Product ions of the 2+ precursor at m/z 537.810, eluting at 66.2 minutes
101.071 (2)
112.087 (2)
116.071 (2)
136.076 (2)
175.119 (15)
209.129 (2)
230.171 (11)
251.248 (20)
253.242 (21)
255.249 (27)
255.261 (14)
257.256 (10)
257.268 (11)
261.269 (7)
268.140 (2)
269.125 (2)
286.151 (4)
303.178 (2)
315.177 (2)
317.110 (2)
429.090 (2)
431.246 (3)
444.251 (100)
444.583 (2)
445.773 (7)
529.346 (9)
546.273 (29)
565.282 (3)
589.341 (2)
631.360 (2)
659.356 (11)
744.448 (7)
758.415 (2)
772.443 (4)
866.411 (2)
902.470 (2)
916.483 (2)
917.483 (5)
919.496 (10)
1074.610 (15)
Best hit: [TMT6plex]-SNDLLQR 0.99
Mods: a TMT 6/10/11-plex tag on the N-terminus
Cleavages seen: 6 of 6
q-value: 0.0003
Observed mass: 1073.605 Da
Annotated peaks: 546.273 -> b(3), 175.119 -> y(1), 1074.610 -> precursor, 230.171 -> cleaved tag, 659.356 -> b(4), 529.346 -> y(4), 744.448 -> a(5), 772.443 -> b(5), 286.151 -> y(2)-NH3, 431.246 -> b(2), 303.178 -> y(2), 758.415 -> y(6), 631.360 -> a(4), 101.071 -> immonium Q, 112.087 -> immonium R-NH3

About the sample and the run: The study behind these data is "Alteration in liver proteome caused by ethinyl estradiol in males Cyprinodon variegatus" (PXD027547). The sample was obtained from Cyprinodon variegatus. Experimental condition: run type: fraction series; material: liver; sex: male; TMT mix: 5 ethinyl estradiol 100 ng/L pools and 5 solvent control (DMSO) pools; time: 7 days exposure. The digestion used trypsin. Mass spectrometer used: LTQ Orbitrap Elite.